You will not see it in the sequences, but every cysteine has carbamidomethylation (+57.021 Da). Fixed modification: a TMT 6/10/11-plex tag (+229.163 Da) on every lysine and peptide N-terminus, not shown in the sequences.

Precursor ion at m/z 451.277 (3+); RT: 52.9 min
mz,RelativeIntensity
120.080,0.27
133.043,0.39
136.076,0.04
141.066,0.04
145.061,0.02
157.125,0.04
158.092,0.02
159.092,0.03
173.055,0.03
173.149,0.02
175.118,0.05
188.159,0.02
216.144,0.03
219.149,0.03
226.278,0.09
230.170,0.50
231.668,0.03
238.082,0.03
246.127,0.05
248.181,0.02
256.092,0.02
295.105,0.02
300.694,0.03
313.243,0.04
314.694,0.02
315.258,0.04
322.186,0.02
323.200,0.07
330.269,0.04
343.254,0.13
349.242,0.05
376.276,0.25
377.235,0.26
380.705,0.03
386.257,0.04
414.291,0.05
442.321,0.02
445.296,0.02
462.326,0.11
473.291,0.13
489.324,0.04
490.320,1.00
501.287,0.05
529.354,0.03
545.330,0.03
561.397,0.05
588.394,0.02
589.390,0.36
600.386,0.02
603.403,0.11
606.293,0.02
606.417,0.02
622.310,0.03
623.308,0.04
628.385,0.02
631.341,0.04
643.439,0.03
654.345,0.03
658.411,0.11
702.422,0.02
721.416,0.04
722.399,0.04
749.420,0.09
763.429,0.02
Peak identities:
376.276,y(1)
603.403,y(3)
763.429,y(4)
377.235,b(1)
490.320,b(2)
589.390,b(3)
749.420,b(4)
473.291,y(2)-NH3
349.242,a(1)
462.326,a(2)
561.397,a(3)
120.080,immonium F
133.043,immonium C(cam)
230.170,whole tag
Interpretation: FIVCLNK
ID confidence: probable
Next best: none in contention
PTMs: only the fixed ones; Formula: C57[13C]8H108N12[15N]2O14S; Calculated monoisotopic mass: 1350.8099 Da; Intensity explained: 67%; Protein match: DNA-dependent protein kinase catalytic subunit (PRKDC, P78527); Organism: Homo sapiens; Order not fixed by the main ion series: L5-N6

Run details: Source organism: Homo sapiens. Sample details: strain: SaOS-2; material: osteosarcoma cells; tmt mix: MST4 overexpression and empty vector control, three replicates each. The digest was prepared with trypsin. Run on Orbitrap Fusion, fragmented with HCD.